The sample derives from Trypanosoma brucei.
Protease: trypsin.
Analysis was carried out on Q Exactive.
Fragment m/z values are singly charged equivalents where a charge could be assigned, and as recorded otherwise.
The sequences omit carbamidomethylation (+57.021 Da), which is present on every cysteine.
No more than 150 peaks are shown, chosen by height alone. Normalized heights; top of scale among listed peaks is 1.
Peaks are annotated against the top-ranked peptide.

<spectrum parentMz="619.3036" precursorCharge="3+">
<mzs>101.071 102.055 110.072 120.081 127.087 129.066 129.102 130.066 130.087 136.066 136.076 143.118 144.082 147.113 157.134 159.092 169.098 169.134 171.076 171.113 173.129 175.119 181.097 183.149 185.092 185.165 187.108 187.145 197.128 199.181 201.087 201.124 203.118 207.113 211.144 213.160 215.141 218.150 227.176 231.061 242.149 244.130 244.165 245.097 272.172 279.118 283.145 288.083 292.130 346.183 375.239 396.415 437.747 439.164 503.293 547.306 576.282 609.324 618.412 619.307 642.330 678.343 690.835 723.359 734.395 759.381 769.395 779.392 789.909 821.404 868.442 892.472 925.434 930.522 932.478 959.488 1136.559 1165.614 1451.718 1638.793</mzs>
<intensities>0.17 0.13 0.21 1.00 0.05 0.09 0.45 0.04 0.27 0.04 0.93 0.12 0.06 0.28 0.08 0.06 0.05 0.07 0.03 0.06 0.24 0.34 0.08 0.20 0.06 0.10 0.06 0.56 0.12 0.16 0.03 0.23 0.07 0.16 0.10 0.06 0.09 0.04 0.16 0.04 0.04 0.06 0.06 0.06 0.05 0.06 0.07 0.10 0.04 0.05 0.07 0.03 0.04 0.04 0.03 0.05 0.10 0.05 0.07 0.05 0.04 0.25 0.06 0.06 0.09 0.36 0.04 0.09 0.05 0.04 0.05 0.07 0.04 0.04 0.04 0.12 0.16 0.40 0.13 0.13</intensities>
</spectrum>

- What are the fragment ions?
  120.081: imm F
175.119: y1
292.130: b3
375.239: y3
439.164: b4
619.307: precursor 3+
678.343: y6
779.392: y7
892.472: y8
1136.559: y10

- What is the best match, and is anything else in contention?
  SGFM(+15.99)LPAPM(+15.99)LTSTDVTR 0.99

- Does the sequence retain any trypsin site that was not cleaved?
  None.

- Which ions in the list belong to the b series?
  b3 and b4.

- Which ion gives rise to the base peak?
  m/z 120.081 corresponds to imm F, i.e. the immonium ion of phenylalanine.